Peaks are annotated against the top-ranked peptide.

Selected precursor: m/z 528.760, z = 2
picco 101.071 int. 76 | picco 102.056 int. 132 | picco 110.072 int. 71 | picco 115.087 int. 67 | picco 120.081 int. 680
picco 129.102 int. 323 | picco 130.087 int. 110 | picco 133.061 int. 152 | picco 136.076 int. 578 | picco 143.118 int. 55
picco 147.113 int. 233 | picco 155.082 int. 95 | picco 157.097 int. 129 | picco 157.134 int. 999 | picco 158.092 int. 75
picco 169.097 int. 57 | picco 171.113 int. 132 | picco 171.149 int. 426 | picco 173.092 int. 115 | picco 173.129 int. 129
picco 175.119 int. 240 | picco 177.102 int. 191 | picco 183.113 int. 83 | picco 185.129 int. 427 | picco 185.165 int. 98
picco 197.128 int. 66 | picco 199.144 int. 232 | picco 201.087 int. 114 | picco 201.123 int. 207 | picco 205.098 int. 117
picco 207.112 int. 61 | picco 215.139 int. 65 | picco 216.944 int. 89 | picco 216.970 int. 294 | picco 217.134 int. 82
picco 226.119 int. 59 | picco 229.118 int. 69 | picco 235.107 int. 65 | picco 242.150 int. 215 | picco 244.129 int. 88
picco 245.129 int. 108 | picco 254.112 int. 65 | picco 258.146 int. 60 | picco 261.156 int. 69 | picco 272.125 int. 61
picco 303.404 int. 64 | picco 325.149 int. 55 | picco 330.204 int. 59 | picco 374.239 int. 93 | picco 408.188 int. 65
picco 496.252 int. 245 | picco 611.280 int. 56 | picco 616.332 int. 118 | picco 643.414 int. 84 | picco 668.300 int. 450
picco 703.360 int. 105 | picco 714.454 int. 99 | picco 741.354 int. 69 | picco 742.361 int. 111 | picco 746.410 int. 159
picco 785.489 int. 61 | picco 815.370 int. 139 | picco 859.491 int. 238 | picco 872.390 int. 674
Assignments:
y(1): 175.119
y(4): 496.252
y(5): 611.280
y(6): 668.300
y(7): 815.370
y(7)++: 408.188
y(8): 872.390
b(2): 185.129
b(3): 242.150
y(1)-NH3: 158.092
a(2): 157.134
int LG-CO: 143.118
int LG: 171.113
int GF-CO: 177.102
int GF: 205.098
F immonium: 120.081
Y immonium: 136.076
Proposed sequence: ALGFGDASYR - confident, 99%
Modified residues: none | Theoretical neutral mass: 1055.5036 Da | Intensity explained: 49% | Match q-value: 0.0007 | Residues whose order the peaks leave open: A1-L2, A7-Y9

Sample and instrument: The peptides come from proteins digested with trypsin. Precursors were fragmented using HCD.